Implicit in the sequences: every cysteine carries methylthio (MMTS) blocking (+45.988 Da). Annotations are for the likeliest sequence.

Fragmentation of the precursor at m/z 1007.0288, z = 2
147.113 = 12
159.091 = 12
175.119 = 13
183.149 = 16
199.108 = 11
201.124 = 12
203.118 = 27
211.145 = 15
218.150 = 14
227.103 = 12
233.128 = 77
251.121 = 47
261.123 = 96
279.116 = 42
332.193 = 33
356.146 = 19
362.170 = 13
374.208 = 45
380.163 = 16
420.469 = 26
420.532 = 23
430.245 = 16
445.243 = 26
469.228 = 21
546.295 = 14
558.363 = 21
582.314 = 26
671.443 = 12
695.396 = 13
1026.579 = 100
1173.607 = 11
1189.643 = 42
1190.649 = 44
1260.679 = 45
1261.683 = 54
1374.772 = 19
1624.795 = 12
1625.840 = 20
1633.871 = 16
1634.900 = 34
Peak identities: y1 147.113, y2-NH3 201.124, y2 218.150, a2 251.121, b2 279.116, y3 332.193, internal PEE 356.146, internal TPY 362.170, internal PYI 374.208, b3 380.163, internal PYIA 445.243, internal PEEL 469.228, y5 558.363, internal PEELL 582.314, y6 671.443, internal PEELLI 695.396, y9 1026.579, y10 1189.643, y10 isotope 1190.649, y11 1260.679, y11 isotope 1261.683, y14 1633.871
Rank 1: FMTPYIAYPEELLINAK
Conf.: 99%
Could also be: none
Modified residues: none; Calculated mass: 2012.0329 Da; Error: +5.0 ppm; Protein: Neprilysin-2-like (LOC103520151, A0A3Q0JFC5); Protein positions: 590-606; Protein's organism: Diaphorina citri; Stretches of unproven order: F1-M2, P4-I6, P9-E11

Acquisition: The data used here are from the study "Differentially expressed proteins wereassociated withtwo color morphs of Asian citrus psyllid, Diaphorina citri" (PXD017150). The origin of the sample is Diaphorina citri. Proteolytic enzyme: trypsin. Mass spectrometer: Q Exactive.